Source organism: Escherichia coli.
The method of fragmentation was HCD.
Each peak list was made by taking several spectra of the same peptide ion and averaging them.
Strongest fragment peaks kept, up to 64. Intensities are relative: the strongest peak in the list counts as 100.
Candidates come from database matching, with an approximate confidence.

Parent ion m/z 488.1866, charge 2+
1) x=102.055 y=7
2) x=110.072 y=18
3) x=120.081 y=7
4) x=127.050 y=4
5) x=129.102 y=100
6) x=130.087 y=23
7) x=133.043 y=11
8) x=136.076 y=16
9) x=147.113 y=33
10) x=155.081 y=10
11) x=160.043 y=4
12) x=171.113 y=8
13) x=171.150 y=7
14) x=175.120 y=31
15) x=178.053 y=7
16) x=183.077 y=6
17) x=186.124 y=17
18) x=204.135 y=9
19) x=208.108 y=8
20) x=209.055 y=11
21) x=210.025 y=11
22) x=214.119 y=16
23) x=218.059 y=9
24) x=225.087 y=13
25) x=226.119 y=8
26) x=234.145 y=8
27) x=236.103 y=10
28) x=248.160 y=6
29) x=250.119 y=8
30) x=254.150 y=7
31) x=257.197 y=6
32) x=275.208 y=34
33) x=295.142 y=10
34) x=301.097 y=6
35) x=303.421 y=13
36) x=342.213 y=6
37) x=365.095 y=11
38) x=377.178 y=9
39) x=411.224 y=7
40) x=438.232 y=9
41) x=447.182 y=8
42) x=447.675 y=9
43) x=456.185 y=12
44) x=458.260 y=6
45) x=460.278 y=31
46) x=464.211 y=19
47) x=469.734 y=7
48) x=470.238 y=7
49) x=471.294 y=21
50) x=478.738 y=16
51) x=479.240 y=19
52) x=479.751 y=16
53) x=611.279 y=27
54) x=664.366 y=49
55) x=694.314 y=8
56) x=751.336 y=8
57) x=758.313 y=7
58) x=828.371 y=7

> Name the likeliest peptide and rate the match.
- C[+57.0215]GM[+15.9949]FSSDR - 0.99

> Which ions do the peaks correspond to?
120.081 is imm F, 133.043 is a1, 175.120 is y1, 218.059 is b2, 301.097 is b3-CH4SO, 365.095 is b3, 377.178 is y3, 447.182 is y4-NH3, 456.185 is prec-CH4SO^2+, 464.211 is y4, 611.279 is y5, 694.314 is y6-CH4SO, 751.336 is y7-CH4SO, 758.313 is y6

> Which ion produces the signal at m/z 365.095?
The peak at m/z 365.095 is assigned to b3, which represents the first 3 residues (CGM), charge 1+.

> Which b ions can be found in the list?
b2 and b3.

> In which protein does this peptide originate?
Maltodextrin phosphorylase (malP, P00490), residues 776 to 783.